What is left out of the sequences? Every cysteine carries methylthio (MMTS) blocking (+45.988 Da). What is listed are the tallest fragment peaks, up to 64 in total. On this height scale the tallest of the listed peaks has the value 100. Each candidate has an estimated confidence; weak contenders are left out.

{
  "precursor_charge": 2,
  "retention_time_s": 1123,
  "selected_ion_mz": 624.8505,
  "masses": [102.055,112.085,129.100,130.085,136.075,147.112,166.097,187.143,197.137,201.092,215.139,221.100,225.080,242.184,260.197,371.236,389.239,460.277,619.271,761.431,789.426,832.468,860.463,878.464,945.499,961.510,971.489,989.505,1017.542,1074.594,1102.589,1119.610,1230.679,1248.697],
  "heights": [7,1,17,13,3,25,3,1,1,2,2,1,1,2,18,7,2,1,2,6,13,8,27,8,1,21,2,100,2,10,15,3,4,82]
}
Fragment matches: 147.11: y1 +K; 260.20: y2 +I; 389.24: y3 +E; 460.28: y4 +A; 878.46: y8; 215.14: b2 +LT; 371.24: b3 +R; 789.43: b7; 860.46: b8 +A; 989.51: b9 +E; 1102.59: b10 +I; 130.09: y1-NH3; 242.18: y2-H2O; 1017.54: y9-NH3; 971.49: b9-H2O; 187.14: a2; 761.43: a7; 832.47: a8; 961.51: a9; 1074.59: a10; 1248.70: precursor; 619.27: int. PASYAE; 102.06: imm E; 136.08: imm Y
Candidate: LTRPASYAEIK
Assignment confidence: confident
Could also be: none
Molecular formula: C56H93N15O17 | Calculated monoisotopic mass: 1247.6874 Da | Matched intensity: 92% | Protein: Glyceraldehyde-3-phosphate dehydrogenase (gapdh-2, A0AAD8CQR7) | Location: 249-259 | Precursor neutral mass: 1247.686 Da

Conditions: Source organism: Acipenser baerii. Comparative proteomic study of eggs and ovarian fluid collected from the same five hormonally stimulated Siberian sturgeon females in the spawning season. The aim was to characterise the protein composition of both materials and identify differentially abundant proteins and their functions. The proteins underwent trypsin digestion. MS used: Orbitrap Exploris 480.